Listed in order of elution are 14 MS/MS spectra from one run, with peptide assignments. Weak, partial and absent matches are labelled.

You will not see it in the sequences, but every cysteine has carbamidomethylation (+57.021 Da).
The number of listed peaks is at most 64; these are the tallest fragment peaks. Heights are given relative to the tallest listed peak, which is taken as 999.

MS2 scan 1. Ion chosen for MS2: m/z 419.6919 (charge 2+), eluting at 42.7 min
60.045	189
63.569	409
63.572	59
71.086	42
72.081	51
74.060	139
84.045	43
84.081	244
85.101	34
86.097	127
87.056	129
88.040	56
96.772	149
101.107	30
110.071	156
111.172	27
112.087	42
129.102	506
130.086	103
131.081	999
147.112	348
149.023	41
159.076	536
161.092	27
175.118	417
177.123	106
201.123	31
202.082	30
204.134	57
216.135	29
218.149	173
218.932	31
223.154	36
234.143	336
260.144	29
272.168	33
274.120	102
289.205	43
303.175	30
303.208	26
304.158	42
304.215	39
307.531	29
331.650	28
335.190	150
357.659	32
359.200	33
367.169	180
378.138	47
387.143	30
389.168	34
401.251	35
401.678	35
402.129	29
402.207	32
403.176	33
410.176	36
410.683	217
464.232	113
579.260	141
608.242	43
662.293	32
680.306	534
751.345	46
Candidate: SATDETSK
Certainty: 99%
Peaks accounted for:
ion	m/z
a1	60.045
imm. T	74.060
imm. E-H2O	84.045
imm. K-NH3	84.081
imm. D	88.040
imm. K	101.107
y1-H2O	129.102
y1-NH3	130.086
a2	131.081
y1	147.112
b2	159.076
y2-H2O	216.135
y2	234.143
y6-H2O^2	331.650
y3	335.190
y7-H2O^2	367.169
prec-H2O^2	410.683
y4	464.232
y5	579.260
y6-H2O	662.293
y6	680.306
y7	751.345

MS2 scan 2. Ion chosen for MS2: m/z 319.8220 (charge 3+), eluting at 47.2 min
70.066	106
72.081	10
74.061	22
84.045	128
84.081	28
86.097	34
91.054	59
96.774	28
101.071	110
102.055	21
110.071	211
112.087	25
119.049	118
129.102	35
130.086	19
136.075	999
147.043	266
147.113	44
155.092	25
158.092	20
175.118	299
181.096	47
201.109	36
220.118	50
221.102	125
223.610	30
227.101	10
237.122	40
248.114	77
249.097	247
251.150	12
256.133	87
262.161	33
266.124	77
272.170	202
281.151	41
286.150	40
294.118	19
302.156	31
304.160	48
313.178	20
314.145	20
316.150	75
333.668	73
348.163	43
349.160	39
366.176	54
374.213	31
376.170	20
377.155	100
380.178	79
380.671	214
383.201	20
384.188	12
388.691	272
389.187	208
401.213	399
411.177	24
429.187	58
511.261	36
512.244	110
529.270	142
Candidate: YQHQPER
Certainty: 99%
Peaks accounted for:
ion	m/z
imm. P	70.066
imm. E-H2O	84.045
imm. Q	101.071
imm. E	102.055
imm. H	110.071
imm. R-NH3	112.087
imm. Y	136.075
y1-NH3	158.092
y1	175.118
y3^2	201.109
internal PE	227.101
y4-H2O^2	256.133
internal QH	266.124
y2-H2O	286.150
y2	304.160
prec-NH3^3	314.145
y5^2	333.668
y3-H2O	383.201
y3-NH3	384.188
y6-H2O^2	388.691
y6-NH3^2	389.187
y3	401.213
b3-H2O	411.177
b3	429.187
y4-H2O	511.261
y4-NH3	512.244
y4	529.270

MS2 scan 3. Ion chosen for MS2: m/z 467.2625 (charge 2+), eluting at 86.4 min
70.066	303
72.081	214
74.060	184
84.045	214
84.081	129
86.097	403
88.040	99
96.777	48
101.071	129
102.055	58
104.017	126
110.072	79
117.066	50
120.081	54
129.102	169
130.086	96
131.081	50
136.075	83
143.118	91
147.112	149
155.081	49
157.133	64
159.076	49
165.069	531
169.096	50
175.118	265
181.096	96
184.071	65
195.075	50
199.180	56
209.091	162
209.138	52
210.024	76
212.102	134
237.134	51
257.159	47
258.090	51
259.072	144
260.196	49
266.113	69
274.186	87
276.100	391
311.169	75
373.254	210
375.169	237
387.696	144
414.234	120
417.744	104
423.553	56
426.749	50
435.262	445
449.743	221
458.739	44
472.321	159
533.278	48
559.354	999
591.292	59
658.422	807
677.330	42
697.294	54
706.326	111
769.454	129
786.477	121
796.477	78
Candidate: M[+15.9949]QVSVVVR
Certainty: 99%
Peaks accounted for:
ion	m/z
imm. V	72.081
imm. Q-NH3	84.045
imm. Q	101.071
y1	175.118
b2-CH4SO	212.102
y2-NH3	257.159
b2-H2O	258.090
b2-NH3	259.072
y2	274.186
b2	276.100
b3-CH4SO	311.169
y3	373.254
b3	375.169
internal QVSV	414.234
prec-CH4SO^2	435.262
y4	472.321
y5	559.354
y6	658.422
y7-NH3	769.454
y7	786.477

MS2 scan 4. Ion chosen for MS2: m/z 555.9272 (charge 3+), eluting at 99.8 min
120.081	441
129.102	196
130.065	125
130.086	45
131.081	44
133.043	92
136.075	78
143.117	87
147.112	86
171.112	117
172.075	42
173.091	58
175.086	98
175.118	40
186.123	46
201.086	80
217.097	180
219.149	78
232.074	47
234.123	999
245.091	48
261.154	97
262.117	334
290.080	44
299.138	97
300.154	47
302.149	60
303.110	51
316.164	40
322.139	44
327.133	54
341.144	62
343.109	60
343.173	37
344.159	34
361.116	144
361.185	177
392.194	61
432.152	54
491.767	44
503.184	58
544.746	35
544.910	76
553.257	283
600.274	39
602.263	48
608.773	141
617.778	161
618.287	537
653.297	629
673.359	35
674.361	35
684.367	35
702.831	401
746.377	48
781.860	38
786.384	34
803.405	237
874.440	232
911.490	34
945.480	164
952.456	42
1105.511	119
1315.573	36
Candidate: NFVAECAAGKPEMNK
Certainty: 99%
Peaks accounted for:
ion	m/z
imm. F	120.081
y1-H2O	129.102
y1-NH3	130.086
y2^2	131.081
imm. C(cam)	133.043
internal VA-CO	143.117
y1	147.112
internal VA	171.112
internal AE-CO	173.091
internal GK	186.123
internal AE	201.086
internal CA	232.074
a2	234.123
b2-NH3	245.091
y2	261.154
b2	262.117
internal EC	290.080
internal VAE	300.154
internal CAA	303.110
b3-H2O	343.173
b3-NH3	344.159
internal AEC	361.116
b3	361.185
y3	392.194
internal AECA	432.152
y10-NH3^2	544.746
y10^2	553.257
y5-H2O	600.274
y11-H2O^2	608.773
y11^2	617.778
y5	618.287
y12^2	653.297
y13^2	702.831
y6	746.377
y7-NH3	786.384
y7	803.405
y8	874.440
y9	945.480
y10	1105.511

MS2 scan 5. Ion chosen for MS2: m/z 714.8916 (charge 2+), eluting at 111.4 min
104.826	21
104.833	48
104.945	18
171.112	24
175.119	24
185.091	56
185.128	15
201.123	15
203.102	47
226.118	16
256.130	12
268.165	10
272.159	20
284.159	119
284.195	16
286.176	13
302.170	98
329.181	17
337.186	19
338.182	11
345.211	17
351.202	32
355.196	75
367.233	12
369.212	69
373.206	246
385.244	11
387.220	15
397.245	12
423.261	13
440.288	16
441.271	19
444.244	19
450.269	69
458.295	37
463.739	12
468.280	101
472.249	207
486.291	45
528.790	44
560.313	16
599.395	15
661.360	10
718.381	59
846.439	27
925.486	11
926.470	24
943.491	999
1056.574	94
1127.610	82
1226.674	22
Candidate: TTVALPQGTGQTVR
Certainty: 99%
Peaks accounted for:
ion	m/z
internal VA	171.112
y1	175.119
b2-H2O	185.091
internal AL	185.128
internal TV	201.123
b2	203.102
internal PQ	226.118
internal TVA	272.159
b3-H2O	284.159
internal VAL	284.195
b3	302.170
internal QTV	329.181
a4	345.211
b4-H2O	355.196
b4	373.206
internal TVAL	385.244
a5	458.295
y9-NH3^2	463.739
b5-H2O	468.280
y9^2	472.249
b5	486.291
y10^2	528.790
y5	560.313
y6	661.360
y7	718.381
y8	846.439
y9-H2O	925.486
y9-NH3	926.470
y9	943.491
y10	1056.574
y11	1127.610
y12	1226.674

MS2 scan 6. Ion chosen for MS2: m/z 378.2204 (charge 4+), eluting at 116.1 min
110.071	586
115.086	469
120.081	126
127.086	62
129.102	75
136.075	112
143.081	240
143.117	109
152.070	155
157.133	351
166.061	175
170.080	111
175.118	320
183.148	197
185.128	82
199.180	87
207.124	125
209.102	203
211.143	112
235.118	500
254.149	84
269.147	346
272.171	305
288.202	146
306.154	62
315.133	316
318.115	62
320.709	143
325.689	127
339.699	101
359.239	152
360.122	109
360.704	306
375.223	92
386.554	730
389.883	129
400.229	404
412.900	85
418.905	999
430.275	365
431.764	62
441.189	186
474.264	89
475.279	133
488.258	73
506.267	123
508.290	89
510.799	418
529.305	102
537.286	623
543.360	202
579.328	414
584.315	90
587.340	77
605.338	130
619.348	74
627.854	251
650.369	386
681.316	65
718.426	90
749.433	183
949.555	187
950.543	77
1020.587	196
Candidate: AALPHASIVLHQPR
Certainty: 99%
Peaks accounted for:
ion	m/z
imm. H	110.071
a2	115.086
b2	143.081
internal AL-CO	157.133
y1	175.118
internal LP-CO	183.148
internal AL	185.128
internal PH-CO	207.124
internal HA	209.102
internal LP	211.143
internal PH	235.118
y4^2	269.147
y2	272.171
internal PHA	306.154
y5^2	325.689
y6^2	375.223
y10^3	386.554
y3	400.229
y11^3	418.905
y7^2	431.764
y8^2	475.279
internal PHASI	506.267
y9^2	510.799
y4	537.286
y10^2	579.328
internal PHASIV	605.338
y11^2	627.854
y5	650.369
y6	749.433
y8	949.555
y9	1020.587

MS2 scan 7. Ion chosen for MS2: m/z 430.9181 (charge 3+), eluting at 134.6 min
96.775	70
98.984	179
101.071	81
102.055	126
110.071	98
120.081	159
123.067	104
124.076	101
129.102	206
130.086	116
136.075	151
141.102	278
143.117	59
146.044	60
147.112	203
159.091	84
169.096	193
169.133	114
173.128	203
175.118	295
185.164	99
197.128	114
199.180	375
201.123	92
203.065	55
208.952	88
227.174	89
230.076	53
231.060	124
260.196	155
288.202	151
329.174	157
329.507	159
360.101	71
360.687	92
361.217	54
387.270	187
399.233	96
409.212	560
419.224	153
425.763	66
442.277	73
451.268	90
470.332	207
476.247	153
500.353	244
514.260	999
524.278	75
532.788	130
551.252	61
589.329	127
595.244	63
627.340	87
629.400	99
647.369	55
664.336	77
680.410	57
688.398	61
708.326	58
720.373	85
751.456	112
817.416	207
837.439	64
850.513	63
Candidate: LLINHDDPILK
Certainty: 99%
Peaks accounted for:
ion	m/z
imm. H	110.071
y1-H2O	129.102
y1-NH3	130.086
y1	147.112
a2	199.180
b2	227.174
y2	260.196
y7^2	419.224
y4	470.332
y8^2	476.247
y9-NH3^2	524.278
y9^2	532.788
y10^2	589.329
y7	837.439

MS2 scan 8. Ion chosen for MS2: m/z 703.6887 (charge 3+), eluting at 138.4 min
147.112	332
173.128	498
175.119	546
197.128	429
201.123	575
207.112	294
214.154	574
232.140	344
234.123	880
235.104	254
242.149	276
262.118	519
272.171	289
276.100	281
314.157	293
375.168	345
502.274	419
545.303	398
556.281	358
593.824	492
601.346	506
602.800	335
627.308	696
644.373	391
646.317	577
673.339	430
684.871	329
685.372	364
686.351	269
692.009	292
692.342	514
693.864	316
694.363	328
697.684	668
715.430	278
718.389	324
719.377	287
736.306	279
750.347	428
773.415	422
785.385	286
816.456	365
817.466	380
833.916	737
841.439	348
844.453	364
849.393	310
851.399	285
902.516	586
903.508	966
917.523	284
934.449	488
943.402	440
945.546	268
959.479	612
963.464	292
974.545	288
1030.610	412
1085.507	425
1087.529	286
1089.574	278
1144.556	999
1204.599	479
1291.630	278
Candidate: QLGGSPSVALNPHTPMEM[+15.9949]VK
Certainty: 55%
Other candidates: QLGGSPSVALNPHTPM[+15.9949]EMVK, 35%
Peaks accounted for, taking the likeliest candidate:
ion	m/z
y1	147.112
a2	214.154
b2	242.149
b7	627.308
y6-CH4SO	686.351
y12^2	692.342
prec-H2O^3	697.684
y6	750.347
y14^2	785.385
y15^2	833.916
y7	851.399
y18^2	934.449
y9	1085.507

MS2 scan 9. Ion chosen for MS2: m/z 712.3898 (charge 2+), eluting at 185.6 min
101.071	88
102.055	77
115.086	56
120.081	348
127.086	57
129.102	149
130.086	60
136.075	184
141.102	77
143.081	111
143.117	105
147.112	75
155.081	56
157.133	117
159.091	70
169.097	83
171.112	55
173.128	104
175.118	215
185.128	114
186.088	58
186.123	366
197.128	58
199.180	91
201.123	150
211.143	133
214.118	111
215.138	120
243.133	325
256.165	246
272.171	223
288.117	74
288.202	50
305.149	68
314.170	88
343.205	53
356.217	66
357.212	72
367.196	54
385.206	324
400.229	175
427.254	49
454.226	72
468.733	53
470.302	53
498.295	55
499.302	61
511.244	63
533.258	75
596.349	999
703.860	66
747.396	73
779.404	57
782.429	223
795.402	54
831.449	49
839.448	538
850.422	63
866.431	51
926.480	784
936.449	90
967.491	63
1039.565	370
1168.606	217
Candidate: AALELSGWPVGAPR
Certainty: 99%
Peaks accounted for:
ion	m/z
imm. E	102.055
a2	115.086
internal AP-CO	141.102
b2	143.081
internal AL-CO	157.133
imm. W	159.091
internal AP	169.097
internal LS-CO	173.128
y1	175.118
internal AL	185.128
internal PV	197.128
internal LS	201.123
internal LE-CO	215.138
internal LE	243.133
b3	256.165
y2	272.171
internal ALE	314.170
y3	343.205
internal LEL	356.217
a4	357.212
b4-H2O	367.196
b4	385.206
y4	400.229
internal ALEL	427.254
b5	498.295
y5	499.302
y6	596.349
y7	782.429
y8	839.448
y9	926.480
y10	1039.565
y11	1168.606

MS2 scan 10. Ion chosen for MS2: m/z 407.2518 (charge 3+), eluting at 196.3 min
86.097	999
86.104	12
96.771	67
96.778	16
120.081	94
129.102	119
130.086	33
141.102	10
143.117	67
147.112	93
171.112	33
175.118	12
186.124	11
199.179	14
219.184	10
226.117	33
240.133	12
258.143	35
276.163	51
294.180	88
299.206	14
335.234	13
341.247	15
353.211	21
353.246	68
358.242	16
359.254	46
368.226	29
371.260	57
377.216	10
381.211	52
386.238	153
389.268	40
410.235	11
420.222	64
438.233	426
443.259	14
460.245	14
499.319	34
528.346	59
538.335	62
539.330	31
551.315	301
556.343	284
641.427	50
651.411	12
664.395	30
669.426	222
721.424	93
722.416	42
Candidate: KGSLLGIIGSFK
Certainty: 99%
Peaks accounted for:
ion	m/z
imm. L/I	86.097
imm. F	120.081
y1-H2O	129.102
y1-NH3	130.086
internal LG-CO	143.117
y1	147.112
internal LG	171.112
b2	186.124
internal GSL-H2O	240.133
internal GSL	258.143
y5^2	276.163
y2	294.180
a4	358.242
b4-H2O	368.226
y3	381.211
b4	386.238
y4-H2O	420.222
y4	438.233
b5	499.319
a6	528.346
b6-H2O	538.335
y5	551.315
b6	556.343
a7	641.427
b7-H2O	651.411
y6	664.395
b7	669.426
y7	721.424

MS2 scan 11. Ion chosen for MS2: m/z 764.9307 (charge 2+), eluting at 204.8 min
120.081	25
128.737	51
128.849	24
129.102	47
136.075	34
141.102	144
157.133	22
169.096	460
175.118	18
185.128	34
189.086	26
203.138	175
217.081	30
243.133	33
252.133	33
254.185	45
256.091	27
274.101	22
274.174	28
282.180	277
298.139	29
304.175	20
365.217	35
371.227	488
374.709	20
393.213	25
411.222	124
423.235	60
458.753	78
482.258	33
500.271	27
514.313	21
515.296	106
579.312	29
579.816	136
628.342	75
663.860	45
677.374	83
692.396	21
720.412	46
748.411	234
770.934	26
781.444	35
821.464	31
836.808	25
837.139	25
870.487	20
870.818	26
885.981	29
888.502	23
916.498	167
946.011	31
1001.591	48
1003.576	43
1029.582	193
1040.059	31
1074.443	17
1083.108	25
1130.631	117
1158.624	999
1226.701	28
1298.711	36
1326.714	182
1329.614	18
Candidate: RFPLYAPALEPALA
Certainty: 99%
Peaks accounted for:
ion	m/z
imm. F	120.081
imm. Y	136.075
internal AP-CO	141.102
internal AP	169.096
y2-H2O	185.128
y2	203.138
internal LE	243.133
y3	274.174
internal PAL	282.180
internal EPA	298.139
b2	304.175
y4	371.227
internal PALE	411.222
b7^2	423.235
b8^2	458.753
y5-H2O	482.258
y5	500.271
b4	514.313
b9^2	515.296
internal PALEPA	579.312
b10^2	579.816
b11^2	628.342
b12^2	663.860
b5	677.374
a6	720.412
b6	748.411
y8	781.444
a8	888.502
b8	916.498
a9	1001.591
b9	1029.582
a10	1130.631
b10	1158.624
a12	1298.711
b12	1326.714

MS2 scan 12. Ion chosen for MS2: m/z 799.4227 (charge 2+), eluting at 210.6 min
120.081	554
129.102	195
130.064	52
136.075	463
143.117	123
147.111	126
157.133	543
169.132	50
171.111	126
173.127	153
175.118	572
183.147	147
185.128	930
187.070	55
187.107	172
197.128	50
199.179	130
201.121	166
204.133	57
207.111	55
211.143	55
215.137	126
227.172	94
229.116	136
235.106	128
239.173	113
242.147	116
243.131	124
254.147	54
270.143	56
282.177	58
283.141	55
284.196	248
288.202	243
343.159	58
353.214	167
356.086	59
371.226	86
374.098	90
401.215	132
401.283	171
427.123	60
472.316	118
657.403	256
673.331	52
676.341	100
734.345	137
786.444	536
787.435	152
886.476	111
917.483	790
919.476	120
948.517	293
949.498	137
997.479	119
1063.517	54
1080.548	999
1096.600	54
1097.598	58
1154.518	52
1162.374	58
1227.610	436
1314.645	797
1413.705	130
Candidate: ALVSFYMENAAIIR
Certainty: 99%
Peaks accounted for:
ion	m/z
imm. F	120.081
imm. Y	136.075
a2	157.133
y1	175.118
b2	185.128
internal VS	187.107
internal II-CO	199.179
internal SF-CO	207.111
internal II	227.172
internal SF	235.106
b3	284.196
y2	288.202
b4-H2O	353.214
b4	371.226
y3	401.283
y4	472.316
y6	657.403
y7	786.444
y8	917.483
y9-NH3	1063.517
y9	1080.548
y10	1227.610
y11	1314.645
y12	1413.705

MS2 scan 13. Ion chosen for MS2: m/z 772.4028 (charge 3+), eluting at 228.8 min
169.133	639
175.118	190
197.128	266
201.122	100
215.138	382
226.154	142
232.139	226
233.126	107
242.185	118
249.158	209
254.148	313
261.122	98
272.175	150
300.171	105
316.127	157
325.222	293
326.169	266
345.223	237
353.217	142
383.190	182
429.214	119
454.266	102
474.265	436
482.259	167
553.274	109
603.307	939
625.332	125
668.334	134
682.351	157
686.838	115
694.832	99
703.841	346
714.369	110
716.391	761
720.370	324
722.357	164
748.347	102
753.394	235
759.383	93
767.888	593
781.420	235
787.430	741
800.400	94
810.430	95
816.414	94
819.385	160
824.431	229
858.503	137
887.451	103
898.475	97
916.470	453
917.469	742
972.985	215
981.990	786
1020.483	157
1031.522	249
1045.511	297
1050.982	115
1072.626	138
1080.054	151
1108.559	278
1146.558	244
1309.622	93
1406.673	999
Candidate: VGPVEWLKPYTEEALEELGR
Certainty: 99%
Peaks accounted for:
ion	m/z
internal PV-CO	169.133
y1	175.118
internal PV	197.128
a3	226.154
y2	232.139
internal PY-CO	233.126
internal LK	242.185
b3	254.148
internal PY	261.122
internal WL-CO	272.175
internal WL	300.171
internal EW	316.127
a4	325.222
internal PVE	326.169
y3	345.223
b4	353.217
internal GPVE	383.190
internal EWL	429.214
a5	454.266
y4	474.265
b5	482.259
y5	603.307
internal PVEWL	625.332
b6	668.334
y12-H2O^2	694.832
y12^2	703.841
y6	716.391
y18^3	720.370
y13^2	767.888
b7	781.420
y7	787.430
b14^2	800.400
y14^2	824.431
y8	916.470
y15^2	917.469
y16-H2O^2	972.985
y16^2	981.990
y17^2	1031.522
y9	1045.511
y18^2	1080.054
y19^2	1108.559
y10	1146.558
y11	1309.622
y12	1406.673

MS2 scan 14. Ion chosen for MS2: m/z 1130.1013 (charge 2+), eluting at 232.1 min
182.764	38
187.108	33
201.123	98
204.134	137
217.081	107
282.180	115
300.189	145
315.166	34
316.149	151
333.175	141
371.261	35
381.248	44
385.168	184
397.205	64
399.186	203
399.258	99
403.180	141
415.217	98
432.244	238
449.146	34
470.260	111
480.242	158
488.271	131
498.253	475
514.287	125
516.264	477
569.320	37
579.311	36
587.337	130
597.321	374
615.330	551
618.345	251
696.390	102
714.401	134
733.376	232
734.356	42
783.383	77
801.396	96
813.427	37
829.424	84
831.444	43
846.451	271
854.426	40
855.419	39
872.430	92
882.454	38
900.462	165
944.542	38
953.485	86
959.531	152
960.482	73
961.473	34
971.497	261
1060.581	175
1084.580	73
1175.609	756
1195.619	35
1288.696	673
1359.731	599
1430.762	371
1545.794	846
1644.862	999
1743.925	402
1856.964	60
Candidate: TDVSLVVDAAIDTIIDSVVEGK
Certainty: 99%
Peaks accounted for:
ion	m/z
y2-NH3	187.108
internal SL	201.123
y2	204.134
b2	217.081
internal VSL-H2O	282.180
internal VSL	300.189
y3-H2O	315.166
b3	316.149
y3	333.175
b4-H2O	385.168
internal VSLV	399.258
b4	403.180
y4-NH3	415.217
y4	432.244
a5	488.271
b5-H2O	498.253
y5-NH3	514.287
b5	516.264
a6	587.337
b6-H2O	597.321
b6	615.330
y6	618.345
b7-H2O	696.390
b7	714.401
y7	733.376
b8	829.424
y8	846.451
b9-H2O	882.454
b9	900.462
b10-H2O	953.485
y9	959.531
b10	971.497
y10	1060.581
b11	1084.580
y11	1175.609
y12	1288.696
y13	1359.731
y14	1430.762
y15	1545.794
y16	1644.862
y17	1743.925

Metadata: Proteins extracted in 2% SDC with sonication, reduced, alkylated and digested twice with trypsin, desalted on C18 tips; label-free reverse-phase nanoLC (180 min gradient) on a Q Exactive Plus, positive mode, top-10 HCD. Experimental condition: organism: Synechococcus; treatment: cyanophage infection. Cleavage enzyme: trypsin. Dissociation method: HCD.